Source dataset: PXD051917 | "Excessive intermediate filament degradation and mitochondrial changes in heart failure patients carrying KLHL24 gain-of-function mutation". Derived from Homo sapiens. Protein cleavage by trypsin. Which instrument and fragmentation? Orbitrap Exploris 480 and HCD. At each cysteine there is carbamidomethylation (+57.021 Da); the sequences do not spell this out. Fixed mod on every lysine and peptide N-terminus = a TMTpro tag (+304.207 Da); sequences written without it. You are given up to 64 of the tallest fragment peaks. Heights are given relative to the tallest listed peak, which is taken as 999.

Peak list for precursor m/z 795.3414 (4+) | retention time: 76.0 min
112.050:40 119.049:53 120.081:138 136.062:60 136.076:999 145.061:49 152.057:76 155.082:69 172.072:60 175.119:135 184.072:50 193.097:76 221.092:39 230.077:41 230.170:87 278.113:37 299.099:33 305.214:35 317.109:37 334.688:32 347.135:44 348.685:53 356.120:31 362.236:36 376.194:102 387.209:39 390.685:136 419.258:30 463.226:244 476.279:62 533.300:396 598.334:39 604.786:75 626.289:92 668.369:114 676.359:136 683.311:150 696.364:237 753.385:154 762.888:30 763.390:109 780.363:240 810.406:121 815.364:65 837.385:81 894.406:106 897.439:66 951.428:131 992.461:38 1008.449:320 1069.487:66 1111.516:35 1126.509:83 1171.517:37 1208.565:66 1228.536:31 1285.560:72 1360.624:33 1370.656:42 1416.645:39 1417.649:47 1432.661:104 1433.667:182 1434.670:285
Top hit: GGGGYGGSGDGYNGFGNDGGYGGGGPGYSGGSR
Probability: 0.99
PTMs: only the fixed ones | Calculated monoisotopic mass: 3177.3370 Da | Error: -0.1 ppm | Intensity explained: 71% | Cleavages seen: 23 of 32 | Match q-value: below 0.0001 | Protein match: Heterogeneous nuclear ribonucleoprotein A1 (HNRNPA1, P09651) | Location: 233-265 | Order taken from the database: G9-D10, Y12-D18, G30-S32
Peak annotations:
mz,ion
175.119,y(1)
376.194,y(4)
463.226,y(5)
626.289,y(6)
683.311,y(7)
780.363,y(8)
390.685,y(8)^2
837.385,y(9)
894.406,y(10)
951.428,y(11)
1008.449,y(12)
1171.517,y(13)
1228.536,y(14)
1285.560,y(15)
362.236,b(1)
419.258,b(2)
476.279,b(3)
533.300,b(4)
696.364,b(5)
753.385,b(6)
810.406,b(7)
897.439,b(8)
1069.487,b(10)
1126.509,b(11)
668.369,a(5)
145.061,int. GS
155.082,int. GP
172.072,int. NG
193.097,int. GY-CO
221.092,int. GY
230.077,int. ND
278.113,int. YN
317.109,int. GSGD
120.081,imm F
136.076,imm Y
305.214,tag ion